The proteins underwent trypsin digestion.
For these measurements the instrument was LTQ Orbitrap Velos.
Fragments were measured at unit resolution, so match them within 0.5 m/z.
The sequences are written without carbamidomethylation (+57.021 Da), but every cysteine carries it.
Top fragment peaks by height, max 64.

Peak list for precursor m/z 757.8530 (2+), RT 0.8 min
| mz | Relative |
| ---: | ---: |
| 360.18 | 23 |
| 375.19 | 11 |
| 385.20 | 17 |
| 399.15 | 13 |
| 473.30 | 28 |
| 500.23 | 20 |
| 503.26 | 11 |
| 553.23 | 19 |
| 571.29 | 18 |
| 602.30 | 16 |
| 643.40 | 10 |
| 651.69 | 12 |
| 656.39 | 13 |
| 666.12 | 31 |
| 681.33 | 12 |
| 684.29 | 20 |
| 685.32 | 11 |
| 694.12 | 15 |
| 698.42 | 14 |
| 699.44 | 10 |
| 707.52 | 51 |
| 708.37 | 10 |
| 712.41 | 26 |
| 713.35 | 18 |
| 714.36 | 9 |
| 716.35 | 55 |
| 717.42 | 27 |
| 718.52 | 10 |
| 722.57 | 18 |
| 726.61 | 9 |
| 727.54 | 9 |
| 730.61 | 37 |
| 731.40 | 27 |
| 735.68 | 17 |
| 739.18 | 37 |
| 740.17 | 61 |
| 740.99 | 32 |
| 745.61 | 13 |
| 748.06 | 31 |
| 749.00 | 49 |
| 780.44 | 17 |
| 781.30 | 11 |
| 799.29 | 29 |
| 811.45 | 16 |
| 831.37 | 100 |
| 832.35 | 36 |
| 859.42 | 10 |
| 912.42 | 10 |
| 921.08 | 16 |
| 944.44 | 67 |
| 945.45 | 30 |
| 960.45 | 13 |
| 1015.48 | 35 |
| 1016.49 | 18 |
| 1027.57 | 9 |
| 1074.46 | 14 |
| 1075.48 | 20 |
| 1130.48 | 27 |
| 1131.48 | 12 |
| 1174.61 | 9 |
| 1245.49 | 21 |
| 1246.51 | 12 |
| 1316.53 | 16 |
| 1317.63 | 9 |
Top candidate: TPADDALDNELNAR
ID confidence: firm
Molecular formula: C61H99N19O26
Cleavages seen: 11 of 13
Observed mass: 1513.691 Da
Residues the ladder does not order: N12-R14
Marked peaks: 360.18: y3; 473.30: y4; 602.30: y5; 716.35: y6; 831.37: y7; 944.44: y8; 1015.48: y9; 1130.48: y10; 1245.49: y11; 1316.53: y12; 707.52: y13 2+; 385.20: b4; 500.23: b5; 571.29: b6; 684.29: b7; 799.29: b8; 553.23: b6-H2O; 698.42: y6-H2O or y13-H2O 2+; 749.00: p-H2O 2+; 685.32: b7 M+1; 717.42: y6 M+1; 832.35: y7 M+1; 945.45: y8 M+1; 1016.49: y9 M+1; 1131.48: y10 M+1; 1246.51: y11 M+1; 1317.63: y12 M+1